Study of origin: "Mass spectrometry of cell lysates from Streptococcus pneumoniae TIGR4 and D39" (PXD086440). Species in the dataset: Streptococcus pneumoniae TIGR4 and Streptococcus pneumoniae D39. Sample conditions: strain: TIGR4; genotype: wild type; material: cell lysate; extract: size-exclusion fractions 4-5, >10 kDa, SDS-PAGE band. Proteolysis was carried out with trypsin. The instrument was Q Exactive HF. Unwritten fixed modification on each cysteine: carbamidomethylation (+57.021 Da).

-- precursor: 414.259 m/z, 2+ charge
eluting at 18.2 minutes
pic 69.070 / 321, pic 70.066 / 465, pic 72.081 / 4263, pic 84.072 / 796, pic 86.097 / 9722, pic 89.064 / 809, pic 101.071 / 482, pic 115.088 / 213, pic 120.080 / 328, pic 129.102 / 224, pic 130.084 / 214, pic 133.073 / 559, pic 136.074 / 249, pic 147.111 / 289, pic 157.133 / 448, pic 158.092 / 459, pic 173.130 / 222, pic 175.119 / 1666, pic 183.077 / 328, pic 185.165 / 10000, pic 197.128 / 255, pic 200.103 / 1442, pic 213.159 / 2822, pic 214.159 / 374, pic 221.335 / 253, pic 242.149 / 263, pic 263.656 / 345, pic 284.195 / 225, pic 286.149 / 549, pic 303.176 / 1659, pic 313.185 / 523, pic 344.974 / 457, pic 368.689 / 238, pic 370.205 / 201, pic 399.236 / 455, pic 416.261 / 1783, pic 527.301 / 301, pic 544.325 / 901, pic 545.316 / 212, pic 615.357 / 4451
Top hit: VIAQLGAR
Estimated probability: 0.99
Lower-ranked matches: none
Elemental formula: C36H66N12O10 | Bond coverage: 5 of 7 | Organism: Streptococcus pneumoniae | Precursor neutral mass: 826.503 Da | Order not shown by the fragments: V1-I2, G6-A7
Fragment annotation: a_2 = 185.165, immonium L/I = 86.097, y_6 = 615.357, immonium V = 72.081, b_2 = 213.159, y_4 = 416.261, y_1 = 175.119, y_3 = 303.176, int(AQ) = 200.103, y_5 = 544.325, y_3-NH3 = 286.149, int(IAQ) = 313.185, immonium Q = 101.071, y_1-NH3 = 158.092, y_4-NH3 = 399.236, int(QL) = 242.149, b_3 = 284.195, int(AQLG) = 370.205